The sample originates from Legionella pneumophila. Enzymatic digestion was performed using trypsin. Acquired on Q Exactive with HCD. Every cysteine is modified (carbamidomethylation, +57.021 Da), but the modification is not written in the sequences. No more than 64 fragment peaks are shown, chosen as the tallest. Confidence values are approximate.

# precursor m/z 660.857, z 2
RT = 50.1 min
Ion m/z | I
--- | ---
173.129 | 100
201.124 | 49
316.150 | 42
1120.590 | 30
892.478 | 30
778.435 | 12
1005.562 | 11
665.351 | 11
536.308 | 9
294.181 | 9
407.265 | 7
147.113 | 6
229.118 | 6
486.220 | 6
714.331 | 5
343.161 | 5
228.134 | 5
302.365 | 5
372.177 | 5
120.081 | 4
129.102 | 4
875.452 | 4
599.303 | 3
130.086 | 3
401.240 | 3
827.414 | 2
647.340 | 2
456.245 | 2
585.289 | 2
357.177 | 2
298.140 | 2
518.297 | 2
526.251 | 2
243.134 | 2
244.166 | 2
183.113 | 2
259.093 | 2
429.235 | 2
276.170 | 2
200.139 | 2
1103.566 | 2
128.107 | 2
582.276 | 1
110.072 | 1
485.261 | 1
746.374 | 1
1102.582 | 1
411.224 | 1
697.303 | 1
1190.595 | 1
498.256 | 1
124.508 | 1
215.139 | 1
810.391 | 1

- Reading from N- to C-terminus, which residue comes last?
  The residue is lysine (K).

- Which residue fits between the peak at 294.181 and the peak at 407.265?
  Spacing 113.084 -> leucine or isoleucine (L/I), residue mass 113.084.

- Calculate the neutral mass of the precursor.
  1319.699 Da, where the mass equals 2 times (m/z − 1.00728).

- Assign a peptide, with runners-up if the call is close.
  SLDINLEELFK
Match confidence: 99%

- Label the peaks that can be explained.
  120.081: Imm-F
129.102: y1-H2O
130.086: y1-NH3
147.113: y1
173.129: a2
183.113: b2-H2O
200.139: int IN-CO
201.124: b2
215.139: int LE-CO
228.134: int IN
229.118: int LD
243.134: int LE
259.093: int EE
276.170: y2-H2O
294.181: y2
298.140: b3-H2O
316.150: b3
343.161: int DIN
357.177: int NLE
372.177: int LEE
401.240: a4
407.265: y3
411.224: b4-H2O
429.235: b4
456.245: int LDIN
485.261: int LEEL
486.220: int NLEE
518.297: y4-H2O
526.251: b5-NH3
536.308: y4
647.340: y5-H2O
665.351: y5
778.435: y6
875.452: y7-NH3
892.478: y7
1005.562: y8
1102.582: y9-H2O
1103.566: y9-NH3
1120.590: y9

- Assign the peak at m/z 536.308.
  Peak at m/z 536.308, assigned y4: the last 4 residues (ELFK), charge 1+.